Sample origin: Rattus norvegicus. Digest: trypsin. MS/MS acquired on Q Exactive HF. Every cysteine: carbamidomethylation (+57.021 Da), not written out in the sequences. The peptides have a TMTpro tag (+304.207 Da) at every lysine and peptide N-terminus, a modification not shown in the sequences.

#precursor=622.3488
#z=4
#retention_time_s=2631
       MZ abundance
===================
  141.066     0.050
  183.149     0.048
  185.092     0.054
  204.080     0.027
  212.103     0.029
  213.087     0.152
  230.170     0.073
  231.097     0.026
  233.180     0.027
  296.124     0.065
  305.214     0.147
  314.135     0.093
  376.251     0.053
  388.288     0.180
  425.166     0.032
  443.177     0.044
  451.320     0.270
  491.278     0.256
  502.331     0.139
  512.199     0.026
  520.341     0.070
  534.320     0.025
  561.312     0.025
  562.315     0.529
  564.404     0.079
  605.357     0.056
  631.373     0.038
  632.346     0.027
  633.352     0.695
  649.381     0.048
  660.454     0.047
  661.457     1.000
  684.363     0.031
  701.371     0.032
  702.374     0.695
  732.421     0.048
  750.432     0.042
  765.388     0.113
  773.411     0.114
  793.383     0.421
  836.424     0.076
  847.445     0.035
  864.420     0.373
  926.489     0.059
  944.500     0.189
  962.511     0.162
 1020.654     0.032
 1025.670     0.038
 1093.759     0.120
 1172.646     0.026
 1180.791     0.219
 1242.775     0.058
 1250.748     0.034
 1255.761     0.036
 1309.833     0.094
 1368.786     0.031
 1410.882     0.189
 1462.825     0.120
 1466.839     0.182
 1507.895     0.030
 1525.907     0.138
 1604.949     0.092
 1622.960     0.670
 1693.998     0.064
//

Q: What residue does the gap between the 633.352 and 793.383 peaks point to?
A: The interval measures 160.031 and matches cysteine (C) with carbamidomethylation, residue mass 160.031.

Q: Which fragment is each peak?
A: 451.320 [y(1)], 564.404 [y(2)], 661.457 [y(3)], 1093.759 [y(4)], 1180.791 [y(5)], 1309.833 [y(6)], 1410.882 [y(7)], 1525.907 [y(8)], 1622.960 [y(9)], 1693.998 [y(10)], 376.251 [b(1)], 491.278 [b(2)], 562.315 [b(3)], 633.352 [b(4)], 793.383 [b(5)], 864.420 [b(6)], 1507.895 [y(8)-H2O], 1604.949 [y(9)-H2O], 534.320 [a(3)], 605.357 [a(4)], 765.388 [a(5)], 836.424 [a(6)], 185.092 [int. PD-CO], 213.087 [int. PD], 231.097 [int. TE], 296.124 [int. PDT-H2O], 314.135 [int. PDT], 443.177 [int. PDTE], 502.331 [int. SK-H2O], 520.341 [int. SK], 631.373 [int. ESK-H2O], 649.381 [int. ESK], 750.432 [int. TESK], 962.511 [int. PDTESK], 305.214 [whole tag]

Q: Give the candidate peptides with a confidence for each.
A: ADAACAPDTESKPIK
Conf.: almost certain